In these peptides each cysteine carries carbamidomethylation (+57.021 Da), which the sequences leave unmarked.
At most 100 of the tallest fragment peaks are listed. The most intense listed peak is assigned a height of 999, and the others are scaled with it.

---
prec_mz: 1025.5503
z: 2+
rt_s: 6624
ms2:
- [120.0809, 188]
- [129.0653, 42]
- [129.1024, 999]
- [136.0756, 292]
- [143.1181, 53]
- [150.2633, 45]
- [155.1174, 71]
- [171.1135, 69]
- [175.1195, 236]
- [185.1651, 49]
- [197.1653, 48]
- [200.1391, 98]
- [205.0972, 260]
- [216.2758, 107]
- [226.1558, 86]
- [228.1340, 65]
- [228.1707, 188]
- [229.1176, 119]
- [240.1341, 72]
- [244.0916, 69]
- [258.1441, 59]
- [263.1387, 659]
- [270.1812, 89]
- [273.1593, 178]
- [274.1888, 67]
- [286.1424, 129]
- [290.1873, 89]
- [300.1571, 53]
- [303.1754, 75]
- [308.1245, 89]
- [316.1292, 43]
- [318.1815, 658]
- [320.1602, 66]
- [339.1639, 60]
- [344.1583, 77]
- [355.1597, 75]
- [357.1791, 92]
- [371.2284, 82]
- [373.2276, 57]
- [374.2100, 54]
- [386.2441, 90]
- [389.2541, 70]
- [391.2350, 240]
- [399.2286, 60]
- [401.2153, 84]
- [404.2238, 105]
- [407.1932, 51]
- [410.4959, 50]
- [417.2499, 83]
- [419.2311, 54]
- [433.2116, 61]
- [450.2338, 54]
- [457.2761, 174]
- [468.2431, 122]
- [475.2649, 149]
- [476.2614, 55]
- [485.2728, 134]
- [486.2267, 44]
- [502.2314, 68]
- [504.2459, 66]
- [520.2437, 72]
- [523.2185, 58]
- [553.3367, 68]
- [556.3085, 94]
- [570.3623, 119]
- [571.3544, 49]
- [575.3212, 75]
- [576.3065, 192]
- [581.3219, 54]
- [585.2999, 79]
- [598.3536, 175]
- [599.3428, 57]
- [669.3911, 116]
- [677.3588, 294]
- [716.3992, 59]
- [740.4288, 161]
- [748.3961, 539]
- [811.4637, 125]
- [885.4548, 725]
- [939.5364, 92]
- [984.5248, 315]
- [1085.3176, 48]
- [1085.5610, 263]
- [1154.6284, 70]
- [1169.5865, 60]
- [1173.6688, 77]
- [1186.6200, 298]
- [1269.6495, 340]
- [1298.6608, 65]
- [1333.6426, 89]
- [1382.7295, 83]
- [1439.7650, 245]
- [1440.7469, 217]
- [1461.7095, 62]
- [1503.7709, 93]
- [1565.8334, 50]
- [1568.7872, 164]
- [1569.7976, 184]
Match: KENIIAAAQSGASGYVVKPF (prob. 0.99)
Chemical formula: C93H148N24O28
Monoisotopic mass: 2049.0895 Da
Precursor mass error: -1.7 ppm
Share of listed intensity explained: 27%
Source protein: Chemotaxis protein CheY (cheY, B4EYP7)
Position in protein: 92-111
Protein's organism: Proteus mirabilis
Neutral mass: 2049.086 Da
Cleavage: one end was not made by the enzyme
Residues the ladder does not order: K1-E2, N3-I4, S10-A12, S13-G14, P19-F20
Peaks accounted for: 120.0809 (imm F) | 136.0756 (imm Y) | 240.1341 (b2-H2O) | 258.1441 (b2) | 263.1387 (y2) | 308.1245 (int. SGY) | 320.1602 (int. GYV) | 339.1639 (int. ENI-H2O) | 344.1583 (int. AQSG) | 355.1597 (b3-NH3) | 357.1791 (int. ENI) | 374.2100 (y3-NH3) | 391.2350 (y3) | 407.1932 (int. SGYV) | 419.2311 (int. GYVV) | 457.2761 (a4) | 468.2431 (b4-NH3) | 485.2728 (b4) | 570.3623 (a5) | 581.3219 (b5-NH3) | 598.3536 (b5) | 669.3911 (b6) | 740.4288 (b7) | 811.4637 (b8) | 939.5364 (b9) | 1154.6284 (b12) | 1298.6608 (b14) | 1461.7095 (b15) | 1565.8334 (y16)

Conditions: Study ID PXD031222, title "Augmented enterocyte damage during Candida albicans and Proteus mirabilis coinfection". Species listed for the study: Candida albicans and Proteus mirabilis HI4320. Experimental condition: strain: HI4320; medium: KBM cell culture medium; treatment: none (unconditioned medium); time: 5 h. Protease for the digest: trypsin. Instrument | Q Exactive HF.